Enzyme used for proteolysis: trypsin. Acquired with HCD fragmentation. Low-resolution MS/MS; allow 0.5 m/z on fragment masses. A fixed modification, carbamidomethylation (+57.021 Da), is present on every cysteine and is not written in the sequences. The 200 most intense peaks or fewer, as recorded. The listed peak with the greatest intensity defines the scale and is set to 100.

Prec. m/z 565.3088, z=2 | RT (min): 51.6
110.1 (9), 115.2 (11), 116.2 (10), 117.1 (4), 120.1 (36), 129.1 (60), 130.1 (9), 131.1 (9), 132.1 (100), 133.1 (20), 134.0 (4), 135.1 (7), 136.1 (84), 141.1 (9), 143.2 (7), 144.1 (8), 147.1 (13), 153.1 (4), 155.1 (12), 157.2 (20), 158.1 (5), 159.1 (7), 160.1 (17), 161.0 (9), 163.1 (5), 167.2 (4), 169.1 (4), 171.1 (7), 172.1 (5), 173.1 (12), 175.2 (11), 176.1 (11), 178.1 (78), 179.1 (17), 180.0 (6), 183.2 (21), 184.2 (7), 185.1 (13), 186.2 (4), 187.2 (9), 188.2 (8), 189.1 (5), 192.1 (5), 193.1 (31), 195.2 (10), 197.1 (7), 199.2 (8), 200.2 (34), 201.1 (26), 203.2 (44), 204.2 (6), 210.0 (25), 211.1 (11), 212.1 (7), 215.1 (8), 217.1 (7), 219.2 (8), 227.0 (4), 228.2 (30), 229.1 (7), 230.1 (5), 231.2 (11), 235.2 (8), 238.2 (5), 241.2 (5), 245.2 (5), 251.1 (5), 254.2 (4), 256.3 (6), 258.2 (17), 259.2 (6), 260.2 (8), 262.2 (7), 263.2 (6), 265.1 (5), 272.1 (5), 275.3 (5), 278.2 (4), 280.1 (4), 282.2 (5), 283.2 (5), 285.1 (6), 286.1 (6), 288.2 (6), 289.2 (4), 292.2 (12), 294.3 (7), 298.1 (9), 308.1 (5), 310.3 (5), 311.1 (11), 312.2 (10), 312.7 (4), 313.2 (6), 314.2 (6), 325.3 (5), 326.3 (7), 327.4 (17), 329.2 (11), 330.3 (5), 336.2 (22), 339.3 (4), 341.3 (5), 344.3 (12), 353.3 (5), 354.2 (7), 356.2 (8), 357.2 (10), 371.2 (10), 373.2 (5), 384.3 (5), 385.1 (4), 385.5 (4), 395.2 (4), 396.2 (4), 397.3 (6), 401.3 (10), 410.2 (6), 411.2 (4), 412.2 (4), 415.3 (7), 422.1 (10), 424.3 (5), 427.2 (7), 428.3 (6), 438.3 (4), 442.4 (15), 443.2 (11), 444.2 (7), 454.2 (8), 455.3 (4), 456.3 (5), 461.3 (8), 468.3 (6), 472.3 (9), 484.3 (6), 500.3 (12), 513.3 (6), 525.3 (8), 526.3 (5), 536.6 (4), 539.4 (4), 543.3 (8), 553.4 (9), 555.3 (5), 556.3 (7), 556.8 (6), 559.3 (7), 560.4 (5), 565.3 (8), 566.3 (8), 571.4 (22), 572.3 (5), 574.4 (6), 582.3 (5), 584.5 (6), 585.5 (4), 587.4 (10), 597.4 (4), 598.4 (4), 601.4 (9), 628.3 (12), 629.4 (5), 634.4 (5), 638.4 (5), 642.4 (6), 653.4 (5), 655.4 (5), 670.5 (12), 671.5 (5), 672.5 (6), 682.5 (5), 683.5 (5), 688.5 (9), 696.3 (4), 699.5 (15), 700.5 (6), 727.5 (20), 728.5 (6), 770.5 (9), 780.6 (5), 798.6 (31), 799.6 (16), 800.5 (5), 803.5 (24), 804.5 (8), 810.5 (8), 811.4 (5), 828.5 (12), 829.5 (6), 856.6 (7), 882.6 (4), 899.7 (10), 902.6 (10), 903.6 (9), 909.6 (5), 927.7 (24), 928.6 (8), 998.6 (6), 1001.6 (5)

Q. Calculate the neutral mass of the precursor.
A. A neutral mass of 1128.603 Da follows from (m/z − 1.00728) × 2.

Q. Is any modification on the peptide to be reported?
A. No, nothing to report.

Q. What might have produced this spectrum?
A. VKVDEVGAEAL, probability 99%

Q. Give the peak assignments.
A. 132.1: y1; 200.2: a2; 203.2: y2; 228.2: b2; 310.3: b3-NH3; 327.4: b3; 424.3: b4-H2O; 442.4: b4; 553.4: b5-H2O; 571.4: b5; 572.3: b5 M+1; 670.5: b6; 671.5: b6 M+1; 688.5: y7; 727.5: b7; 728.5: b7 M+1; 798.6: b8; 799.6: b8 M+1; 803.5: y8; 804.5: y8 M+1; 902.6: y9; 909.6: b9-H2O; 927.7: b9; 928.6: b9 M+1; 998.6: b10

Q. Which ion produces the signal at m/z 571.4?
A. The ion b5 gives the peak at m/z 571.4; it corresponds to the first 5 residues (VKVDE), charge 1+.

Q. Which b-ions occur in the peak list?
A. b2, b3, b4, b5, b6, b7, b8, b9 and b10.